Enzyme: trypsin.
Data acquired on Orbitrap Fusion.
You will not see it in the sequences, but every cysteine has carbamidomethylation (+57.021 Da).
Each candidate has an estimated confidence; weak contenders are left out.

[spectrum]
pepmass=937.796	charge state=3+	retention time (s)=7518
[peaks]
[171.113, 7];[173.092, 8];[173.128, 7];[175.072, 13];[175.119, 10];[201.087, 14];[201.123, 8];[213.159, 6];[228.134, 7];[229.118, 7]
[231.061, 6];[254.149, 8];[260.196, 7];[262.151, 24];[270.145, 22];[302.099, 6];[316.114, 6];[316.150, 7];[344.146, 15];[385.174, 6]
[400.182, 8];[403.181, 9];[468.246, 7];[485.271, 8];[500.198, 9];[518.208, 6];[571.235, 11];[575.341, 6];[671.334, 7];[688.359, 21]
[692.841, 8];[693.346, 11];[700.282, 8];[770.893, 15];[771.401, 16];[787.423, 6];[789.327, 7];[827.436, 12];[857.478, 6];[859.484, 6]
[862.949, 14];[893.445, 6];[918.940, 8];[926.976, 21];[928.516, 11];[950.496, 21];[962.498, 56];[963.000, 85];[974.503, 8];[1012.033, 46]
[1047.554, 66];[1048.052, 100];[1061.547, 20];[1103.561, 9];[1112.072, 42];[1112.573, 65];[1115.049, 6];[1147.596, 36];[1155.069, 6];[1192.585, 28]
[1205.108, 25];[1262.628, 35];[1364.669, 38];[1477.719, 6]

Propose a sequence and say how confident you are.
SSLDDAEAVAQALGVRYDYVPISESR
Certainty: 99%

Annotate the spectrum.
175.119 y1 | 262.151 y2 | 688.359 y6 | 787.423 y7 | 950.496 y8 | 692.841 y11^2+ | 770.893 y13^2+ | 827.436 y14^2+ | 862.949 y15^2+ | 926.976 y16^2+ | 962.498 y17^2+ | 1012.033 y18^2+ | 1047.554 y19^2+ | 1112.072 y20^2+ | 1147.596 y21^2+ | 1205.108 y22^2+ | 1262.628 y23^2+ | 175.072 b2 | 403.181 b4 | 518.208 b5 | 789.327 b8 | 671.334 y6-NH3 | 1103.561 y20-NH3^2+ | 270.145 b3-H2O | 385.174 b4-H2O | 500.198 b5-H2O | 571.235 b6-H2O | 700.282 b7-H2O | 171.113 internal AV | 173.092 internal AE-CO | 173.128 internal SL-CO | 201.087 internal AE | 201.123 internal SL | 229.118 internal LD | 231.061 internal DD | 302.099 internal DDA | 316.114 internal DAE | 316.150 internal SLD | 344.146 internal LDD | 693.346 y11^2+ 13C | 771.401 y13^2+ 13C | 963.000 y17^2+ 13C | 1048.052 y19^2+ 13C | 1112.573 y20^2+ 13C

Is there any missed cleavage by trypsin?
1 altogether: after R16.

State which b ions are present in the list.
b2, b4, b5 and b8.

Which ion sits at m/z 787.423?
m/z 787.423, ion y7, the last 7 residues (VPISESR), charge 1+.